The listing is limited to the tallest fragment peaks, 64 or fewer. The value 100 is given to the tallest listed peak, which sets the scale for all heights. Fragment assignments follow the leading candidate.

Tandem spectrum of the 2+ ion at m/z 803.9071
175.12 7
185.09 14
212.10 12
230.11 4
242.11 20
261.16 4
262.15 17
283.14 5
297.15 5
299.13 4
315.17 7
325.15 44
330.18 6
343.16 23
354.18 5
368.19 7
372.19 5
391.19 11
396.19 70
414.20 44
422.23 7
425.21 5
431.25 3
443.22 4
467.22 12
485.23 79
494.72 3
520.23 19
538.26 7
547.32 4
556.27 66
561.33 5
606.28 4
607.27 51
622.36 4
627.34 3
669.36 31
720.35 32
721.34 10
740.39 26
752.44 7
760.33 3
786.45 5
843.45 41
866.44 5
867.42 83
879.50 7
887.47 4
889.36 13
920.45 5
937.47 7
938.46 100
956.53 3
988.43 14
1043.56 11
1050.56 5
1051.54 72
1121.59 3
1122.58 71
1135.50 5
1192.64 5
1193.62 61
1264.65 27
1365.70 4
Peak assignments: 175.12 is y1; 262.15 is y2; 391.19 is y3; 606.28 is y5; 866.44 is y7; 937.47 is y8; 1050.56 is y9; 1121.59 is y10; 1192.64 is y11; 920.45 is y8-NH3
Proposed peptide: [Carbamyl]-AAGTAAALAFLSQESR, probability 0.90
Modifications: carbamylation on the N-terminus | Formula: C68H111N21O24 | Monoisotopic mass: 1605.8111 Da | Matched intensity: 5% | Protein match: Nucleoplasmin-3 (NPM3, O75607) | Order not shown by the fragments: A1-A5, F10-L11, S12-Q13

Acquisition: Species of origin: Homo sapiens. Experimental condition: strain: NB4; material: cells; medium: RPMI-1640; method: label-free nanoLC-MS/MS, Q Exactive, Top10 HCD. Protein cleavage by trypsin. Ions fragmented via HCD.